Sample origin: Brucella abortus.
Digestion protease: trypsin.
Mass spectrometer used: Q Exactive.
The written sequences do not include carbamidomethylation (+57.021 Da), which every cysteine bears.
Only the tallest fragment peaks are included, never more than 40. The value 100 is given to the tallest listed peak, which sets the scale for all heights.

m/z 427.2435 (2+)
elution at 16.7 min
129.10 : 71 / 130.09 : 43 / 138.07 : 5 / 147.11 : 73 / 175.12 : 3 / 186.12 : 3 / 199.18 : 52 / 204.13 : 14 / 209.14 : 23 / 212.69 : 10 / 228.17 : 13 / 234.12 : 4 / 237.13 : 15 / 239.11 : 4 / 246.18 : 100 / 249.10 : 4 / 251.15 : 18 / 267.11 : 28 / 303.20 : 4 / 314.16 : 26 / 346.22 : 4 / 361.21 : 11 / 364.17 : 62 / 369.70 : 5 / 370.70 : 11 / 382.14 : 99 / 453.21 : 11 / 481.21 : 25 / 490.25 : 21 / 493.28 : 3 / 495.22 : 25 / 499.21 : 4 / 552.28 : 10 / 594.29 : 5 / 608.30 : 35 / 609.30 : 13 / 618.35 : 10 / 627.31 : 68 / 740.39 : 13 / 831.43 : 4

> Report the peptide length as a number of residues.
7 residues in total.

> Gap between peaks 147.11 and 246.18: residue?
Difference 99.07, in line with valine (V) (residue mass 99.07).

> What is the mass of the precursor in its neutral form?
The expression (m/z − 1.00728) × 2 evaluates to 852.472 Da.

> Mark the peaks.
[(147.11, "y1 +K"), (246.18, "y2 +V"), (361.21, "y3 +D"), (490.25, "y4 +E"), (627.31, "y5 +H"), (314.16, "y5++"), (740.39, "y6 +L"), (370.70, "y6++"), (493.28, "b4"), (608.30, "b5 +D"), (129.10, "y1-H2O"), (130.09, "y1-NH3"), (228.17, "y2-H2O"), (609.30, "y5-H2O"), (346.22, "b3-H2O"), (199.18, "a2"), (239.11, "int. HE-CO"), (249.10, "int. HE-H2O"), (251.15, "int. LH"), (267.11, "int. HE"), (382.14, "int. HED"), (481.21, "int. HEDV"), (495.22, "int. LHED")]

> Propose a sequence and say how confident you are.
{"LLHEDVK": 0.99}

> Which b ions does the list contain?
b4 and b5.

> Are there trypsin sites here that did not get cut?
None.